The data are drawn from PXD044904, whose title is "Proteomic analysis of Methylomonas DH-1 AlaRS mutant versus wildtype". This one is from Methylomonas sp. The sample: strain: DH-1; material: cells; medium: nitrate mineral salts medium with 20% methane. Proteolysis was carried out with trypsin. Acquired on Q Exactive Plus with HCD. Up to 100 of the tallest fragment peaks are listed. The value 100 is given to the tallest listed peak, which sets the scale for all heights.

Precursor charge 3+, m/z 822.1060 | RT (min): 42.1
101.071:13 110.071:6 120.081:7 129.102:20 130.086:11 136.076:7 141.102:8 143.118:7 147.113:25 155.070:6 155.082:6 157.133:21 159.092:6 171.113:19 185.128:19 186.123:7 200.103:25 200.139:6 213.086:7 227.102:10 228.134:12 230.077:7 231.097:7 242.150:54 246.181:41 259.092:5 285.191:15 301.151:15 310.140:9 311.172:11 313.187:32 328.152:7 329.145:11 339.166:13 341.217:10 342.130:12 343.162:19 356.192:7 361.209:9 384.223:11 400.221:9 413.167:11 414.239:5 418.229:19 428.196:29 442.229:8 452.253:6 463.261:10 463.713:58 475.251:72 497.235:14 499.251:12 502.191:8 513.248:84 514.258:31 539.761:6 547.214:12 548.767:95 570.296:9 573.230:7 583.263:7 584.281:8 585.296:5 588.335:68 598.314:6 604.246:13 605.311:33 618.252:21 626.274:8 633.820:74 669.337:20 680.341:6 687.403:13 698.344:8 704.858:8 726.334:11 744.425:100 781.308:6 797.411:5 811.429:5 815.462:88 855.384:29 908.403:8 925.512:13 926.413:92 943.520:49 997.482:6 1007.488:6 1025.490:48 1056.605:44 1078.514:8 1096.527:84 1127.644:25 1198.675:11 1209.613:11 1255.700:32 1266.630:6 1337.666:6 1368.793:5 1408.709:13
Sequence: [Carbamidomethyl]-KDVNPDEAVALGAAIQAGVLGGDVK (probable)
Mods: carbamidomethylation on the N-terminus
Formula: C106H178N30O37
Monoisotopic mass: 2463.2969 Da
Precursor mass error: -0.3 ppm
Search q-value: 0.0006
Measured neutral mass: 2463.296 Da
Order not shown by the fragments: P5-E7
Fragment matches: 101.071 (immonium Q); 129.102 (y1-H2O+); 130.086 (y1-NH3+); 143.118 (internal AV-CO); 147.113 (y1+); 157.133 (internal AL-CO); 171.113 (internal AV); 185.128 (internal AL); 186.123 (b1+); 200.103 (internal QA); 213.086 (internal PD); 228.134 (internal AGV); 230.077 (internal GGD); 242.150 (internal IQ); 246.181 (y2+); 301.151 (b2+); 311.172 (internal VNP); 313.187 (internal AIQ); 329.145 (internal DVN); 341.217 (internal VALG); 342.130 (internal PDE); 343.162 (internal LGGD); 356.192 (internal QAGV); 361.209 (y3+); 384.223 (internal AAIQ); 400.221 (b3+); 413.167 (internal PDEA); 418.229 (y4+); 428.196 (b7++); 463.261 (y10-H2O++); 463.713 (b8++); 475.251 (y5+); 497.235 (b4-NH3+); 513.248 (b9++); 514.258 (b4+); 539.761 (b10-H2O++); 548.767 (b10++); 588.335 (y6+); 605.311 (b11++); 633.820 (b12++); 669.337 (b13++); 687.403 (y7+); 704.858 (b14++); 744.425 (y8+); 815.462 (y9+); 855.384 (b7+); 908.403 (b8-H2O+); 925.512 (y10-H2O+); 926.413 (b8+); 943.520 (y10+); 1007.488 (b9-H2O+); 1025.490 (b9+); 1056.605 (y11+); 1078.514 (b10-H2O+); 1096.527 (b10+); 1127.644 (y12+); 1198.675 (y13+); 1209.613 (b11+); 1255.700 (y14+); 1266.630 (b12+); 1337.666 (b13+); 1368.793 (y15+); 1408.709 (b14+)